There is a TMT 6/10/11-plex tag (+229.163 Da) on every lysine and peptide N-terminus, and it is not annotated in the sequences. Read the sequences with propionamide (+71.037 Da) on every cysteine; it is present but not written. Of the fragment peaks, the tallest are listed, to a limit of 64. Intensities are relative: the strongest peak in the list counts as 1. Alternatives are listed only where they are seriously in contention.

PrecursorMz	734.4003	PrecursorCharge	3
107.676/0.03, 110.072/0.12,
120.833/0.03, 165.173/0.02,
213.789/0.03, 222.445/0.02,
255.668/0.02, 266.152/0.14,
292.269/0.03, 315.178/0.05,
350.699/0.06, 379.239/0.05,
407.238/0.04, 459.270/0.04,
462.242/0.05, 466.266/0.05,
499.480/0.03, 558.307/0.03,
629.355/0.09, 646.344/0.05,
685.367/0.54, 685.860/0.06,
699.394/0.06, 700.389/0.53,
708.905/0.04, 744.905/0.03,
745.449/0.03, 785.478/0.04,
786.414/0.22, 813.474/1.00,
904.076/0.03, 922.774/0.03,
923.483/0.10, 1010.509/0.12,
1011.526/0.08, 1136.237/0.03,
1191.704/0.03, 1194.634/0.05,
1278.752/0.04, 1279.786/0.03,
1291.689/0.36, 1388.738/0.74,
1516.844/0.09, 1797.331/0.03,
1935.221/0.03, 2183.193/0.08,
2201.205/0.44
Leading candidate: EQAAALPPALSHTPEVQGR
P(correct): 99%
Runners-up: none found
Modified residues: only the fixed ones
Precursor error: -0.6 ppm
Bonds covered: 11 of 18
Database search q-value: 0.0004
Measured neutral mass: 2200.179 Da
Matched peaks:
107.676/0.03 (none), 110.072/0.12 (imm(H)),
120.833/0.03 (none), 165.173/0.02 (none),
213.789/0.03 (none), 222.445/0.02 (none),
255.668/0.02 (none), 266.152/0.14 (PPA internal),
292.269/0.03 (none), 315.178/0.05 (none),
350.699/0.06 (none), 379.239/0.05 (ALPP internal),
407.238/0.04 (none), 459.270/0.04 (y4),
462.242/0.05 (y8 2+), 466.266/0.05 (PPALS internal),
499.480/0.03 (none), 558.307/0.03 (b3),
629.355/0.09 (b4), 646.344/0.05 (y12 2+),
685.367/0.54 (y6), 685.860/0.06 (y13-H2O 2+),
699.394/0.06 (b12-H2O 2+), 700.389/0.53 (b5),
708.905/0.04 (none), 744.905/0.03 (none),
745.449/0.03 (none), 785.478/0.04 (a6),
786.414/0.22 (y7), 813.474/1.00 (b6),
904.076/0.03 (none), 922.774/0.03 (none),
923.483/0.10 (y8), 1010.509/0.12 (y9),
1011.526/0.08 (none), 1136.237/0.03 (none),
1191.704/0.03 (b10), 1194.634/0.05 (y11),
1278.752/0.04 (none), 1279.786/0.03 (none),
1291.689/0.36 (y12), 1388.738/0.74 (y13),
1516.844/0.09 (b13), 1797.331/0.03 (none),
1935.221/0.03 (none), 2183.193/0.08 (none),
2201.205/0.44 (p)

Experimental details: The sample material stems from Mus musculus. Myelin purified from brain by sucrose gradient; acetone precipitation, DTT reduction, acrylamide alkylation, trypsin digestion, TMTsixplex labelling, OFFGEL fractionation (12 fractions), StageTip desalting; Easy-nLC C18 60 min gradient, Orbitrap Velos HCD top10. Recorded for this sample: material: brain myelin; mixed conditions: wild type and FA2H knockout at 6, 13 and 17 months. The proteins underwent trypsin digestion. Measurements were performed with LTQ Orbitrap Velos as the instrument. The software merged each recognised isotope cluster into one peak at charge 1.